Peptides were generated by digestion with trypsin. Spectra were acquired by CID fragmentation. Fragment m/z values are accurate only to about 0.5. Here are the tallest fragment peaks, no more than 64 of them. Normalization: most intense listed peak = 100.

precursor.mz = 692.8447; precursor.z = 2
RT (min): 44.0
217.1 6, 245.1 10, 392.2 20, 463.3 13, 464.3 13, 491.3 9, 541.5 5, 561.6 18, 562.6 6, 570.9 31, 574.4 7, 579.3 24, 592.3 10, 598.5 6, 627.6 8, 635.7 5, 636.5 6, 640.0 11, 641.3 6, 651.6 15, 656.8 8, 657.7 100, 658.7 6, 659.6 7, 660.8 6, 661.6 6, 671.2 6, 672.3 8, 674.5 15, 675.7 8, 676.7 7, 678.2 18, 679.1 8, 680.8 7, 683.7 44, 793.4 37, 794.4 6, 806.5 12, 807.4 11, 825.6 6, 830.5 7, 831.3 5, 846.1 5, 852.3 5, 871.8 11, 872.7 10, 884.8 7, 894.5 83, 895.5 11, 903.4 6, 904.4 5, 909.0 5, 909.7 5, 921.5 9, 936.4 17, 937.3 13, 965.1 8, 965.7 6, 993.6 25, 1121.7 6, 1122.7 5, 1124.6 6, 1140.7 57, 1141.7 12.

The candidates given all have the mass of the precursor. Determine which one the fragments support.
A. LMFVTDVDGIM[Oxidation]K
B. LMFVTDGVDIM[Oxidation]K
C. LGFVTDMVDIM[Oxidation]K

A: LMFVTDVDGIM[Oxidation]K. b and y ions matched to peaks: 15 for A, 11 for B and 1 for C.

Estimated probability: 99%
Assignments: 217.1 is a2, 245.1 is b2, 392.2 is b3, 463.3 is a4, 464.3 is y4, 491.3 is b4, 570.9 is y10 2+, 574.4 is b5-H2O, 579.3 is y5, 592.3 is b5, 627.6 is y11-H2O 2+, 636.5 is y11 2+, 683.7 is precursor-H2O 2+, 793.4 is y7, 794.4 is y7 M+1, 806.5 is b7, 894.5 is y8, 895.5 is y8 M+1, 903.4 is b8-H2O, 921.5 is b8, 993.6 is y9, 1140.7 is y10, 1141.7 is y10 M+1